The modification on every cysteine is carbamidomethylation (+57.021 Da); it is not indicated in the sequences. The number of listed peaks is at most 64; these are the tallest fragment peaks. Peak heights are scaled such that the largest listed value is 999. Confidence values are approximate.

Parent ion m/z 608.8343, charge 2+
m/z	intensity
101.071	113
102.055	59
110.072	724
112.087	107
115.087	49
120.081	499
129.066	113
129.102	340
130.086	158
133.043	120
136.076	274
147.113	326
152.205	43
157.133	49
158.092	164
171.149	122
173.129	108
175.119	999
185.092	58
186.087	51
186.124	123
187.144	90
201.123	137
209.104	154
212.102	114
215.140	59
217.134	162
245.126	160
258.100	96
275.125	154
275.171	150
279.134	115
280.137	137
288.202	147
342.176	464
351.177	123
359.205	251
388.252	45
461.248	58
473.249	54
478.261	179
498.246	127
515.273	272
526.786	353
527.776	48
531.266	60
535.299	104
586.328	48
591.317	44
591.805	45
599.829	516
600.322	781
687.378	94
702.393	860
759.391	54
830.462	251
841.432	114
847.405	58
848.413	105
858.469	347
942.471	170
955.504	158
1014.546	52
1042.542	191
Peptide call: FPNRPFVPSR
Est. probability: 0.99
Precursor mass error: +2.3 ppm
Intensity explained: 60%
Species: Homo sapiens
Stretches of unproven order: N3-R4, P5-F6
Assigned peaks: 175.119 -> y1, 359.205 -> y3, 702.393 -> y6, 535.299 -> y9^2, 245.126 -> b2, 515.273 -> b4, 759.391 -> b6, 858.469 -> b7, 955.504 -> b8, 478.261 -> b8^2, 1042.542 -> b9, 158.092 -> y1-17, 342.176 -> y3-17, 526.786 -> y9-17^2, 498.246 -> b4-17, 841.432 -> b7-17, 217.134 -> a2, 830.462 -> a7, 1014.546 -> a9, 599.829 -> prec-18^2, 600.322 -> prec-17^2, 185.092 -> int(PS), 212.102 -> int(PN), 112.087 -> immonium R-17, 120.081 -> immonium F

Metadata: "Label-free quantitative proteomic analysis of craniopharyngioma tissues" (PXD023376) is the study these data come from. Source organism: Homo sapiens. Recorded for this sample: material: tumor tissue; clinical group: adamantinomatous craniopharyngioma. The peptides result from digestion with trypsin. Acquisition details: instrument Q Exactive Plus, fragmentation HCD.